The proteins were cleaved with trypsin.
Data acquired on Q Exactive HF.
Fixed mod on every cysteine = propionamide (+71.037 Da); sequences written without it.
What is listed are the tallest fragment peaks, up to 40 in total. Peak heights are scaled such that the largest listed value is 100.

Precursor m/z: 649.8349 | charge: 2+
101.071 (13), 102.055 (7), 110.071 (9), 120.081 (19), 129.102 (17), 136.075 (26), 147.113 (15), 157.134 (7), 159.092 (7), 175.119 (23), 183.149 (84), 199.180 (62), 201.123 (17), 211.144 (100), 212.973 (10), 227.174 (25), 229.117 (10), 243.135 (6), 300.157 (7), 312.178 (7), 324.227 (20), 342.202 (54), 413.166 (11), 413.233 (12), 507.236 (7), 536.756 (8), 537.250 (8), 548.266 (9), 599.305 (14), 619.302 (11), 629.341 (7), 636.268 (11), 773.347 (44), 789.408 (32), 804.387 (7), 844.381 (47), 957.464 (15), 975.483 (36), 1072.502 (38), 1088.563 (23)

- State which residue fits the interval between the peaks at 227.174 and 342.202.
  A gap of 115.028 fits aspartate (D), residue mass 115.027.

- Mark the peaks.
  175.119 y1 +R; 312.178 y2 +H; 413.233 y3 +T; 599.305 y4 +W; 773.347 y5 +C; 844.381 y6 +A; 957.464 y7 +I; 1072.502 y8 +D; 536.756 y8²⁺; 227.174 b2 +LL; 342.202 b3 +D; 199.180 a2; 201.123 int. LD-CO; 229.117 int. LD; 300.157 int. DIA; 110.071 imm. H; 159.092 imm. W

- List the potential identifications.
  LLDIACWTHR - 99%

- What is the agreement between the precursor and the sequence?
  Using the theoretical m/z of 649.8373, one obtains an error of -3.8 ppm.